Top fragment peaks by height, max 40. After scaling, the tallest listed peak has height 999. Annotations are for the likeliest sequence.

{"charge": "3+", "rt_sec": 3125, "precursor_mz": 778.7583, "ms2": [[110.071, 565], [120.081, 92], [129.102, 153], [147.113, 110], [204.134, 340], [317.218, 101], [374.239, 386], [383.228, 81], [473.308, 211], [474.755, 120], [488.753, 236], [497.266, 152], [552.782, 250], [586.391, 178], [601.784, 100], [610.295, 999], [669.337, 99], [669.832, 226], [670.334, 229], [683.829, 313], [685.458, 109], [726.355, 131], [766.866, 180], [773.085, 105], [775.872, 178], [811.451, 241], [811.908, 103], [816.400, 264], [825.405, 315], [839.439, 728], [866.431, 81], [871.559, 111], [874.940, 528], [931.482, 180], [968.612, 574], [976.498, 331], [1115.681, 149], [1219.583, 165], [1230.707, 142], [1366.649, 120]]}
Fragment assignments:
147.113 → y1+
204.134 → y2+
317.218 → y3+
374.239 → y4+
473.308 → y5+
586.391 → y6+
685.458 → y7+
871.559 → y9+
968.612 → y10+
1115.681 → y11+
1230.707 → y12+
669.337 → b5+
726.355 → b6+
839.439 → b7+
976.498 → b8+
488.753 → b8++
552.782 → b9++
1219.583 → b10+
610.295 → b10++
1366.649 → b11+
683.829 → b11++
775.872 → b13++
825.405 → b14++
874.940 → b15++
931.482 → b16++
129.102 → y1-H2O+
601.784 → b10-NH3++
766.866 → b13-H2O++
816.400 → b14-H2O++
866.431 → b15-NH3++
773.085 → precursor-NH3+++
383.228 → int. PSVV
110.071 → Imm-H
120.081 → Imm-F
Proposed sequence: TRTFYGLHQDFPSVVLVGLGK
Reliability: 99%
PTMs: none
Explained intensity: 89%
Cleavages seen: 16 of 20
Observed mass: 2333.253 Da
Residues whose order the peaks leave open: T1-Y5

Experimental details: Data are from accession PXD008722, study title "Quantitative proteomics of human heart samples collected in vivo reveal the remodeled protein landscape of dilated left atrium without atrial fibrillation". The analysed material came from Homo sapiens. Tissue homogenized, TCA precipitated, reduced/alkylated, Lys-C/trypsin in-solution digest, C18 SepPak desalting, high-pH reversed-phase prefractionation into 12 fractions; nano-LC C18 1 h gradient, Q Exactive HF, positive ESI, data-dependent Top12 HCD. The sample: material: right atrium biopsy; clinical group: mitral valve regurgitation; fraction: 6. The digesting enzyme was trypsin. Fragmentation technique: HCD.